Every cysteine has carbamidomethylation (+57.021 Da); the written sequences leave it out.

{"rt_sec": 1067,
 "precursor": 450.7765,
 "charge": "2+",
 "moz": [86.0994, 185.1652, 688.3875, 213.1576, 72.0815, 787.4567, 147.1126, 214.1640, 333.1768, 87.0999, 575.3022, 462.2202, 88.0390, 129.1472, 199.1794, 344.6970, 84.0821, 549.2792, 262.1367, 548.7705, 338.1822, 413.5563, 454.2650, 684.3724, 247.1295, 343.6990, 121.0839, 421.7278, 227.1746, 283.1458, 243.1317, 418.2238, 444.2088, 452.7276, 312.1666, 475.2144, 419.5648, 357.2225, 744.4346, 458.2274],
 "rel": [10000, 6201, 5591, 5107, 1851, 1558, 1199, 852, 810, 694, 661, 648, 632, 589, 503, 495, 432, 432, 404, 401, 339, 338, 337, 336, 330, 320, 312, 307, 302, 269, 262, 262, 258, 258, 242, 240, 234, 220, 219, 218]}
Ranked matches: {"IVIIEADK": "high"}
Modifications: none
Elemental formula: C41H73N9O13
Mass error: +6.3 ppm
Backbone bonds with an ion: 7 of 7
Protein match: Chemotaxis protein CheW (ICN73_25060, A0A7L9GF45)
Residues: 85-92
Protein's organism: Pseudomonas taiwanensis
Stretches of unproven order: none
Fragment assignments: 72.0815 = immonium V, 84.0821 = immonium K-NH3, 88.0390 = immonium D, 147.1126 = y1, 185.1652 = a2, 199.1794 = internal II-CO, 213.1576 = b2, 227.1746 = internal II, 243.1317 = internal IE, 262.1367 = y2, 333.1768 = y3, 344.6970 = y6(2+), 444.2088 = y4-H2O, 462.2202 = y4, 575.3022 = y5, 688.3875 = y6, 787.4567 = y7

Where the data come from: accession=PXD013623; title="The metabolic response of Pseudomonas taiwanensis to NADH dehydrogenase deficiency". The material is from Pseudomonas taiwanensis. Experimental condition: strain: VLB120; material: cells. Cleavage enzyme: trypsin. Acquisition was done on 6550 iFunnel Q-TOF LC/MS.